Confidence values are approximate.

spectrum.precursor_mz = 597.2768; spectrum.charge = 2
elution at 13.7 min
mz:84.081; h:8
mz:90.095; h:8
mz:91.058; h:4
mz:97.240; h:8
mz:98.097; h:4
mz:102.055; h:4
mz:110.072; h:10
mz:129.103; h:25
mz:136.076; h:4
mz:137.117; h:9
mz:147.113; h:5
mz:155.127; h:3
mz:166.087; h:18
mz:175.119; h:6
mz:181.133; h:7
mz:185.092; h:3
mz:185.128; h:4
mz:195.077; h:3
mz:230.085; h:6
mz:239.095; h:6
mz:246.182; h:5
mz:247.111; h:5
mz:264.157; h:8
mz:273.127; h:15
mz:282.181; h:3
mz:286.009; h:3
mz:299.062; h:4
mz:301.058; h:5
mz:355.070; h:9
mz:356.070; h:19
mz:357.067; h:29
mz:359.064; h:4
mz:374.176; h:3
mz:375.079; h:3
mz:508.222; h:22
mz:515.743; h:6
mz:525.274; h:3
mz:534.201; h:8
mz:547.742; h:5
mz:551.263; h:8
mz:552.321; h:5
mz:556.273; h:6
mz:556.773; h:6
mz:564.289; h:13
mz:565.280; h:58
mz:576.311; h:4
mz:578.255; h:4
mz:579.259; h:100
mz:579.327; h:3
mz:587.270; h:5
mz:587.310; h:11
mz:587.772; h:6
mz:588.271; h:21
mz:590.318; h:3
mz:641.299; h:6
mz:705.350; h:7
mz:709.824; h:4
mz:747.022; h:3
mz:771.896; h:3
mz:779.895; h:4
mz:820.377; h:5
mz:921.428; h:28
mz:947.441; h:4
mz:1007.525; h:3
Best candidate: (+26.02)-VM(+15.99)TDEEGRSK
Estimated probability: 35%
Could also be: none found
Peak labels:
| m/z | ion |
|---|---|
| 147.11 | y1+ |
| 576.31 | y5+ |
| 705.35 | y6+ |
| 820.38 | y7+ |
| 921.43 | y8+ |
| 273.13 | b2+ |
| 374.18 | b3+ |
| 129.10 | y1-H2O+ |
| 98.10 | a1+ |
| 565.28 | precursor-CH4SO++ |
| 588.27 | precursor-H2O++ |
| 84.08 | imm(K-NH3) |
| 102.06 | imm(E) |

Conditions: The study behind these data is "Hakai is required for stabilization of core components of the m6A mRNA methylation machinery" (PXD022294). Species of origin: Drosophila melanogaster. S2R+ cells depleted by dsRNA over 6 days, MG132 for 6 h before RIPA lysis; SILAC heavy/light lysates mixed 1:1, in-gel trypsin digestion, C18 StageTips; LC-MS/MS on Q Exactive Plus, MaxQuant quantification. The digest was prepared with trypsin. Instrument: Q Exactive Plus; fragmentation: HCD.